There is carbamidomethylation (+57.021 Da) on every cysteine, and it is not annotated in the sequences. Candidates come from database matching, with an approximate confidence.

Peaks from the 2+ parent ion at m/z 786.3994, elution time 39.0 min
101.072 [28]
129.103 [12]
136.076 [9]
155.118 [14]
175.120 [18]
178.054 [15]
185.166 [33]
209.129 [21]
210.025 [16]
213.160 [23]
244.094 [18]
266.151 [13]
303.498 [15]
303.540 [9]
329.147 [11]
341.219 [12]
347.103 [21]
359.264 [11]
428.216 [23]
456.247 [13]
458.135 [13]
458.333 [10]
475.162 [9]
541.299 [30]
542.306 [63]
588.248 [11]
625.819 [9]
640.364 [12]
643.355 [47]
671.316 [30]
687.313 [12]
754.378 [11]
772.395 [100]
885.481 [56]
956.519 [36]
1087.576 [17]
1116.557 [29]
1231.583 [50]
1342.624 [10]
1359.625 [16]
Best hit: VLQDCAIETPAQAR [firm, 99%]
Modified residues: only the fixed ones
Formula: C65H110N20O23S
Backbone bonds with an ion: 9 of 13
Protein match: Phage portal protein (KB449_26425, A0ABT6TQL0)
Protein positions: 242-255
Neutral mass: 1570.784 Da
Labelled peaks: 175.120 = y1; 542.306 = y5; 643.355 = y6; 772.395 = y7; 885.481 = y8; 956.519 = y9; 1116.557 = y10; 1231.583 = y11; 1359.625 = y12; 213.160 = b2; 341.219 = b3; 456.247 = b4; 687.313 = b6; 671.316 = y12-H2O++; 185.166 = a2; 244.094 = int. QD; 347.103 = int. DCA; 475.162 = int. QDCA; 101.072 = Q immonium

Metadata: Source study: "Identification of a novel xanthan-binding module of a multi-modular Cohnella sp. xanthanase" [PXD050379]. Origin (species): Cohnella sp. A xanthan-degrading Cohnella sp. isolate from spoiled food thickener was grown on LB, glucose mineral medium or xanthan mineral medium. Culture supernatant secretomes (three biological replicates per medium) were compared by label-free proteomics to find xanthan-induced enzymes, leading to the xanthanase CspXan9 and its novel CBM66 xanthan-binding module. The sample: strain: 56 VKM B-36720; genome: JAZDQE000000000; material: culture supernatant (secretome); extract: in-gel tryptic digest. The digest was prepared with trypsin. Acquisition details: instrument Q Exactive HF, fragmentation HCD.